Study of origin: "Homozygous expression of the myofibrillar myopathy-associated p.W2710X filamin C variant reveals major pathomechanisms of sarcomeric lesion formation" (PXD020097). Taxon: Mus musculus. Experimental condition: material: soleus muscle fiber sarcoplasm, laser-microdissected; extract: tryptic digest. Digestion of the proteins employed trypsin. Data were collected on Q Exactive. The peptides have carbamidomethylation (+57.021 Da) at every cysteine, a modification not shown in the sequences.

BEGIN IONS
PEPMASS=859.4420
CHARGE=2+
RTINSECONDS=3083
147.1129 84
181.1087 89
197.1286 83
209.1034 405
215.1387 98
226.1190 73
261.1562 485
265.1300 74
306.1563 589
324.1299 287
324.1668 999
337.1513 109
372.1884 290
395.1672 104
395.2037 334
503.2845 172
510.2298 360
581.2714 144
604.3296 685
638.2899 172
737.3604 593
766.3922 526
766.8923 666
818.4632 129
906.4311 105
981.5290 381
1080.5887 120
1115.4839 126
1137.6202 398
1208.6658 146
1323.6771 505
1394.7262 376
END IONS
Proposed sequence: SVHADAGVYTITLENK [99%]
Modifications: none; Molecular formula: C75H120N20O26; Explained intensity: 95%; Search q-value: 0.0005; Protein: Titin (Ttn, A2ASS6); Organism: Mus musculus; Order not shown by the fragments: S1-V2, T10-I11, L13-E14
Interpreted peaks: 324.1668 = b3, 604.3296 = y5, 766.8923 = y14^2+ isotope, 737.3604 = b8, 306.1563 = b3-18, 766.3922 = y14^2+, 1323.6771 = y12, 261.1562 = y2, 209.1034 = HA internal, 1137.6202 = y10, 981.5290 = y8, 1394.7262 = y13, 510.2298 = b5, 395.2037 = b4, 372.1884 = y3-18, 324.1299 = HAD internal, 503.2845 = y4, 638.2899 = b7, 1208.6658 = y11, 581.2714 = b6, 818.4632 = y7, 1080.5887 = y9, 395.1672 = HADA internal, 215.1387 = TI internal, 181.1087 = HA-28 internal, 147.1129 = y1, 197.1286 = TI-18 internal